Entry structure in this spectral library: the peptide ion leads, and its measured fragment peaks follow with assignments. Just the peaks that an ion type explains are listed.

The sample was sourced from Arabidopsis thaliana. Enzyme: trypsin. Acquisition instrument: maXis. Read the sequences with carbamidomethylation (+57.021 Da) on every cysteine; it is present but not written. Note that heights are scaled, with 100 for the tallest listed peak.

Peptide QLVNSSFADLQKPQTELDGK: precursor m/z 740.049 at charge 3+
* mz:734.3794 y:100 ann:precursor-NH3^3+
* mz:939.4662 y:62 ann:y17^2+
* mz:988.9982 y:53 ann:y18^2+
* mz:887.4482 y:35 ann:y8
* mz:795.4168 y:25 ann:y14^2+
* mz:882.4515 y:19 ann:y16^2+
* mz:838.9207 y:17 ann:y15^2+
* mz:686.3613 y:14 ann:y12^2+
* mz:341.2179 y:12 ann:b3
* mz:734.0454 y:12 ann:precursor-H2O^3+
* mz:721.8749 y:9 ann:y13^2+
* mz:829.9117 y:9 ann:y15-H2O^2+
* mz:319.1604 y:9 ann:y3
* mz:242.1520 y:7 ann:b2
* mz:324.1926 y:7 ann:b3-NH3
* mz:930.9546 y:7 ann:y17-NH3^2+
* mz:1015.5403 y:7 ann:y9
Estimated confidence: secure